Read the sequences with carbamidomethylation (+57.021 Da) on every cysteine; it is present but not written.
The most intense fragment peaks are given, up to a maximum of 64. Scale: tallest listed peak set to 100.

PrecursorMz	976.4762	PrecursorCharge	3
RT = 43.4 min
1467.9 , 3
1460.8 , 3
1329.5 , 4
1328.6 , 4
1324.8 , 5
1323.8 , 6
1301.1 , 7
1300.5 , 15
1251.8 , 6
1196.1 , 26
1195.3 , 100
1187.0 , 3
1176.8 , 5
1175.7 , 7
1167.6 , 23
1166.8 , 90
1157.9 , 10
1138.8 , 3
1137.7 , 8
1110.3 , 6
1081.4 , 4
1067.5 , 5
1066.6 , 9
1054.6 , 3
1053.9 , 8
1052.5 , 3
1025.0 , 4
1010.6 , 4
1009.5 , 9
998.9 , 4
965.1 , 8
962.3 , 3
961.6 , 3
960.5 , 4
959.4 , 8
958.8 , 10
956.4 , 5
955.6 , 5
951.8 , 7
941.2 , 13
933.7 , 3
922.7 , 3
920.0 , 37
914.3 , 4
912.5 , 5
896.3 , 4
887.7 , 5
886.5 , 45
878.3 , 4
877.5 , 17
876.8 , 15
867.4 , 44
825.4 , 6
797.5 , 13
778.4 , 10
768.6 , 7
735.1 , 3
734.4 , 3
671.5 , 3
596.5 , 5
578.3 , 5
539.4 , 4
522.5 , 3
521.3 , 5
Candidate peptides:
1. GLTGPIGP(ox)P(ox)GPAGAP(ox)GDKGEAGP(ox)SGPP(ox)GPTGAR (35%)
2. GLTGPIGPP(ox)GP(ox)AGAP(ox)GDKGEAGP(ox)SGPP(ox)GPTGAR (5%)
The site of the modification is ambiguous.
Measured neutral mass: 2926.407 Da
Peaks accounted for under the best match:
1467.9 , 3 "unknown"
1460.8 , 3 "b17"
1329.5 , 4 "unknown"
1328.6 , 4 "y30++"
1324.8 , 5 "unknown"
1323.8 , 6 "unknown"
1301.1 , 7 "unknown"
1300.5 , 15 "y29++"
1251.8 , 6 "y28++"
1196.1 , 26 "unknown"
1195.3 , 100 "y27++"
1187.0 , 3 "unknown"
1176.8 , 5 "b14 isotope"
1175.7 , 7 "b14"
1167.6 , 23 "unknown"
1166.8 , 90 "y26++"
1157.9 , 10 "unknown"
1138.8 , 3 "unknown"
1137.7 , 8 "unknown"
1110.3 , 6 "y25++"
1081.4 , 4 "unknown"
1067.5 , 5 "unknown"
1066.6 , 9 "unknown"
1054.6 , 3 "unknown"
1053.9 , 8 "y24++"
1052.5 , 3 "unknown"
1025.0 , 4 "y23++"
1010.6 , 4 "unknown"
1009.5 , 9 "unknown"
998.9 , 4 "unknown"
965.1 , 8 "unknown"
962.3 , 3 "unknown"
961.6 , 3 "unknown"
960.5 , 4 "unknown"
959.4 , 8 "unknown"
958.8 , 10 "unknown"
956.4 , 5 "unknown"
955.6 , 5 "unknown"
951.8 , 7 "unknown"
941.2 , 13 "y21++"
933.7 , 3 "unknown"
922.7 , 3 "unknown"
920.0 , 37 "y31+++"
914.3 , 4 "unknown"
912.5 , 5 "unknown"
896.3 , 4 "unknown"
887.7 , 5 "unknown"
886.5 , 45 "y30+++"
878.3 , 4 "unknown"
877.5 , 17 "unknown"
876.8 , 15 "y19++"
867.4 , 44 "y29+++"
825.4 , 6 "y9"
797.5 , 13 "y27+++"
778.4 , 10 "y26+++"
768.6 , 7 "y8"
735.1 , 3 "unknown"
734.4 , 3 "unknown"
671.5 , 3 "y7"
596.5 , 5 "b7"
578.3 , 5 "unknown"
539.4 , 4 "b6"
522.5 , 3 "unknown"
521.3 , 5 "b6-H2O"

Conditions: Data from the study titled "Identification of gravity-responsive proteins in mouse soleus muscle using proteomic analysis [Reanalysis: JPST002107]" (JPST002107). Sample source (organism): Mus musculus. Recorded for this sample: strain: C57BL/6J; material: soleus muscle; treatment: hypergravity. Cleavage enzyme: trypsin. For these measurements the instrument was LTQ Orbitrap Elite. The fragment scans are low resolution (about ±0.5 m/z).